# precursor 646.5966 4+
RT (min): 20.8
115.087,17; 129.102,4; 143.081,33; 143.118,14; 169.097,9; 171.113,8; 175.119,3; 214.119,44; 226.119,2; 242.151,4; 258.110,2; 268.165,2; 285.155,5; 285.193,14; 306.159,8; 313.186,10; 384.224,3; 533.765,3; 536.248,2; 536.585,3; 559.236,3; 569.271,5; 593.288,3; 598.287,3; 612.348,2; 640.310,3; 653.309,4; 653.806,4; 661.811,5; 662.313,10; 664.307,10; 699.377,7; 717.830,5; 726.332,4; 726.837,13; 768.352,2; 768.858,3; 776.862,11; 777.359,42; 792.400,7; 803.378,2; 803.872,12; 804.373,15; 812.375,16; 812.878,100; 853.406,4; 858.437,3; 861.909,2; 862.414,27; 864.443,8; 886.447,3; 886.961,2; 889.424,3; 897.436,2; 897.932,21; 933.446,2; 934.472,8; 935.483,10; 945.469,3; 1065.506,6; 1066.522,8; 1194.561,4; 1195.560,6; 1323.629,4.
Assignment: ILEKGDMASPQKPVYNISLNHTK
Certainty: speculative
Other candidates: ILEKGDMASPQKPVYNLSLNHTK - speculative
Measured neutral mass: 2582.357 Da
Peak identities (top candidate): {"y1-H2O": 129.102, "y5": 612.348, "y6": 699.377, "b8": 858.437, "b16(2+)": 886.447, "b9": 945.469}
Likely interfering peptide: AAAVATEQEMAAKTQEMR (3+), giving b2 143.081, y1 175.119, b3 214.119, y2 306.159, b4 313.186, b5 384.224, y5 664.307, y6 792.400, y8 934.472, y10 1194.561

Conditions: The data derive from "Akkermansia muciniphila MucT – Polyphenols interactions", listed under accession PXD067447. Species: Akkermansia muciniphila ATCC BAA-835. Experimental condition: strain: MucT (ATCC BAA-835); material: cells; medium: basal medium; treatment: vehicle control; time: 21 h. Enzyme used for proteolysis: trypsin. Acquisition: HCD on Orbitrap Exploris 480.